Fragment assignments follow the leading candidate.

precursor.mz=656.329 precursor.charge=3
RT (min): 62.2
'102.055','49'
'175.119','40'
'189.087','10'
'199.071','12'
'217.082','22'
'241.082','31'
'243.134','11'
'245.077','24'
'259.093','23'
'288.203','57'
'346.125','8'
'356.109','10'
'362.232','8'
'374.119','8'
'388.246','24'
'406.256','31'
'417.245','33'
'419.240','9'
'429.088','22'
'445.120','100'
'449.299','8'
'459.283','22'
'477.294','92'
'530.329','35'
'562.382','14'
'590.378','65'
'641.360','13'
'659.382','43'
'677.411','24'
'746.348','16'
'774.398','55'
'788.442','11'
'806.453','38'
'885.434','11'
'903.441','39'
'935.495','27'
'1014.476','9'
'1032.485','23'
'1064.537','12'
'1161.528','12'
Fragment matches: 175.119 (y1) | 288.203 (y2) | 417.245 (y3) | 530.329 (y4) | 659.382 (y5) | 774.398 (y6) | 903.441 (y7) | 1032.485 (y8) | 1161.528 (y9) | 406.256 (b1) | 477.294 (b2) | 590.378 (b3) | 677.411 (b4) | 806.453 (b5) | 935.495 (b6) | 1064.537 (b7) | 641.360 (y5-H2O) | 885.434 (y7-H2O) | 1014.476 (y8-H2O) | 459.283 (b2-H2O) | 788.442 (b5-H2O) | 449.299 (a2) | 562.382 (a3) | 189.087 (internal SE-CO) | 199.071 (internal SE-H2O) | 217.082 (internal SE) | 241.082 (internal EE-H2O) | 243.134 (internal EL) | 245.077 (internal ED) | 259.093 (internal EE) | 346.125 (internal SEE) | 356.109 (internal EED-H2O) | 374.119 (internal EED) | 102.055 (immonium E)
Top candidate: (+304.21)-TALSEEEEDELELR (0.99)
Modified residues: an iTRAQ 8-plex tag on the N-terminus
Formula: C75[13C]7H135N20[15N]O34
Calculated monoisotopic mass: 1965.9685 Da
Observed mass: 1965.965 Da

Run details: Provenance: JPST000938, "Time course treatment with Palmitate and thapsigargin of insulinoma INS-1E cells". Sample source (organism): Rattus rattus. Conditions of this sample: material: INS-1E insulinoma cells; strain: INS-1E. Digestion enzyme: trypsin. Fragmentation: HCD; instrument: LTQ Orbitrap Velos.